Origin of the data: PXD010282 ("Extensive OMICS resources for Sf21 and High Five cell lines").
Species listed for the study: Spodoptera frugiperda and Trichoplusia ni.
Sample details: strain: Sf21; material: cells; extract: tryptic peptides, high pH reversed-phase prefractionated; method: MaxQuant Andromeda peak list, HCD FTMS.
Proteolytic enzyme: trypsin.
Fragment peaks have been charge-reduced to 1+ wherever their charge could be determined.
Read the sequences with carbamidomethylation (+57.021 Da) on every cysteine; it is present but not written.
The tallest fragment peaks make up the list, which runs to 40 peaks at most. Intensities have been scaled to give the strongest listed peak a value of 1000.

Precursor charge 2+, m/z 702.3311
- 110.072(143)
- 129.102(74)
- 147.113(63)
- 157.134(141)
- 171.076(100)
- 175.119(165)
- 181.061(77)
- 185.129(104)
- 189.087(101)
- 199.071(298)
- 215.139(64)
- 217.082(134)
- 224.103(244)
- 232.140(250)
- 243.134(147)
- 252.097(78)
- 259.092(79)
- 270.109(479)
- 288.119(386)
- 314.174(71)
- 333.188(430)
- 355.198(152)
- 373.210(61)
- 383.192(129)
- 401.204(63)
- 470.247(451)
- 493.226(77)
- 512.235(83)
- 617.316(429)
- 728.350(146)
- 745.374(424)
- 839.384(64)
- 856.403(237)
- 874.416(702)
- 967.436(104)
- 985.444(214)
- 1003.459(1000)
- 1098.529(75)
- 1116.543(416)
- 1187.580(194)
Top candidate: ESALEEQFHTGR (prob. 0.99)
Modified residues: none; Theoretical neutral mass: 1402.6477 Da; Bond coverage: 10 of 11; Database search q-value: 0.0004; Precursor neutral mass: 1402.648 Da; Termini: one end was not made by the enzyme
Peak labels:
ion	m/z
immonium H	110.072
int AL-CO	157.134
y1	175.119
int AL	185.129
a2	189.087
b2-H2O	199.071
int LE-CO	215.139
b2	217.082
y2	232.140
int LE	243.134
int EE	259.092
b3-H2O	270.109
b3	288.119
int ALE	314.174
y3	333.188
a4	373.210
b4-H2O	383.192
b4	401.204
y4	470.247
y8-H2O++	493.226
b5-H2O	512.235
y5	617.316
y6-NH3	728.350
y6	745.374
y7-H2O	856.403
y7	874.416
y8-H2O	985.444
y8	1003.459
y9-H2O	1098.529
y9	1116.543
y10	1187.580